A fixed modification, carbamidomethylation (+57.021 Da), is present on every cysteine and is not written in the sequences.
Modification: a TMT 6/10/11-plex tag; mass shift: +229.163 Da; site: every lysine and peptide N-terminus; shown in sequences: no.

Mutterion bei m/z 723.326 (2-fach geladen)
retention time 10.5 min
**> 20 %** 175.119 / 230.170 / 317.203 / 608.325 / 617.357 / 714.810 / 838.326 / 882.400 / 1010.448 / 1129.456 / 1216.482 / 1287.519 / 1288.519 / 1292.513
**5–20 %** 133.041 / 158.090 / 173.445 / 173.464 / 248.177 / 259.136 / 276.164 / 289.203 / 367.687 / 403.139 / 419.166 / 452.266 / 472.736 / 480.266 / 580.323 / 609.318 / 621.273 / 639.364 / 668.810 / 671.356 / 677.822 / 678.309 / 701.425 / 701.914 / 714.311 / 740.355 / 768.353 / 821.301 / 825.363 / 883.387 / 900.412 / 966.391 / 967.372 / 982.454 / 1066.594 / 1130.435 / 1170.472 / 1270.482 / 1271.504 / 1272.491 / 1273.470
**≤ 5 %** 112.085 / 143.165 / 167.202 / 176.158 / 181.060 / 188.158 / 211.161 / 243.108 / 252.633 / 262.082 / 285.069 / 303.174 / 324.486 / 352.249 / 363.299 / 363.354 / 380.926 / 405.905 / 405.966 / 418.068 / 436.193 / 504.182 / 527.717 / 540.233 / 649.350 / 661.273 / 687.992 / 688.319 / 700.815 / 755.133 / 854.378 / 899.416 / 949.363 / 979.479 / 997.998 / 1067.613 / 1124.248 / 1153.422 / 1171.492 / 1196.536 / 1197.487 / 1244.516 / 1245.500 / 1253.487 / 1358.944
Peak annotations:
y1	175.119
y2	276.164
y3	436.193
y5	621.273
y6	678.309
y7	838.326
y8	966.391
y9	1129.456
b1	317.203
b2	480.266
b3	608.325
b4	768.353
b5	825.363
b6	882.400
b7	1010.448
b8	1170.472
y1-NH3	158.090
y2-NH3	259.136
y3-NH3	419.166
y6-NH3	661.273
y7-NH3	821.301
y8-NH3	949.363
a1	289.203
a2	452.266
a3	580.323
a4	740.355
a7	982.454
precursor-H2O^2	714.311
precursor-NH3^2	714.810
internal GGQ	243.108
internal QCGG	403.139
immonium R-NH3	112.085
immonium C(cam)	133.041
intact tag	230.170
Possible sequences: {"SYQCGGQCTR": "almost certain"}
Modified residues: only the fixed ones
Theoretical neutral mass: 1444.6390 Da
Bond coverage: 9 of 9
Neutral mass: 1444.637 Da
Stretches of unproven order: none

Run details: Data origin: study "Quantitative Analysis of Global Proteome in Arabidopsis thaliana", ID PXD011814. Sample origin: Arabidopsis thaliana. Sample details: material: seedling. The protease used was trypsin. Fragmentation was carried out by HCD, with Q Exactive as the instrument.